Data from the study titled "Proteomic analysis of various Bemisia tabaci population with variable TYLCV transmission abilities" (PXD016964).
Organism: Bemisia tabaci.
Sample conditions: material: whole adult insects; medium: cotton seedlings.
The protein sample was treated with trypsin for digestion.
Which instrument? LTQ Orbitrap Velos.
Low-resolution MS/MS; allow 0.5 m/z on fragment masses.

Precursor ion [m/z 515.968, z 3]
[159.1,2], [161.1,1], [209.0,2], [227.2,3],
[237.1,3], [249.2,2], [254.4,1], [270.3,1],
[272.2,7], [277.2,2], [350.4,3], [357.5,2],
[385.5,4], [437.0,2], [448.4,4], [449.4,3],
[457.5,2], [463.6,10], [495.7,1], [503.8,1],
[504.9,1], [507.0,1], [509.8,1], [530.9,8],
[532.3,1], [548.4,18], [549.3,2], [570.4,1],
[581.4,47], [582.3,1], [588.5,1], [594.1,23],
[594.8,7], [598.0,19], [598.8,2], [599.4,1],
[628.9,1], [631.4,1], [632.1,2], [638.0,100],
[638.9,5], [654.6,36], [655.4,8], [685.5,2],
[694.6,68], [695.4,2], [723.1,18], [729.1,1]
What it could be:
1) TGLITPIVFEAEKK (0.90)
Modifications: none
Chemical formula: C72H120N16O21
Theoretical neutral mass: 1544.8814 Da
Backbone bonds with an ion: 5 of 13
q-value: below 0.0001
From protein: Acetyltransferase component of pyruvate dehydrogenase complex (BEMITA_LOCUS8955, A0A7S5HG19)
Position in protein: 378-391
Taxon: Bemisia tabaci
Measured neutral mass: 1544.882 Da
Ion assignments:
159.1 → b2+
272.2 → b3+
385.5 → b4+
530.9 → y9++
581.4 → y10++
638.0 → y11++
694.6 → y12++
723.1 → y13++